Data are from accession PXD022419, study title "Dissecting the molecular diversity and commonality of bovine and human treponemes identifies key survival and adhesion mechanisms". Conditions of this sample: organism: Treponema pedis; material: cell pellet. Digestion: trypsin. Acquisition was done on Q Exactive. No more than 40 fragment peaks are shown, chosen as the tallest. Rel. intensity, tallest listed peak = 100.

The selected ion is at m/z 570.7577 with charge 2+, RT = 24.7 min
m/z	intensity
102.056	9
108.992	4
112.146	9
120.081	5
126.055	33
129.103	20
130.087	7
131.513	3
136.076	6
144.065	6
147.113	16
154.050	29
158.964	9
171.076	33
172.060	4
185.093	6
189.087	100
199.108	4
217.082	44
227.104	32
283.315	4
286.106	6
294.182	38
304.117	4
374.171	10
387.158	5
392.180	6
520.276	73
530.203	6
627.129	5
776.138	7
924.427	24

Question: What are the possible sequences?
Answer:
#1 SESDTTPEFK: very strong

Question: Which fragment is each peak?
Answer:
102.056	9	immonium E
108.992	4	unknown
112.146	9	unknown
120.081	5	immonium F
126.055	33	unknown
129.103	20	y1-H2O
130.087	7	y1-NH3
131.513	3	unknown
136.076	6	unknown
144.065	6	unknown
147.113	16	y1
154.050	29	unknown
158.964	9	unknown
171.076	33	unknown
172.060	4	unknown
185.093	6	unknown
189.087	100	a2
199.108	4	int TP
217.082	44	b2
227.104	32	int PE
283.315	4	unknown
286.106	6	b3-H2O
294.182	38	y2
304.117	4	b3
374.171	10	int PEF
387.158	5	unknown
392.180	6	unknown
520.276	73	y4
530.203	6	unknown
627.129	5	unknown
776.138	7	unknown
924.427	24	y8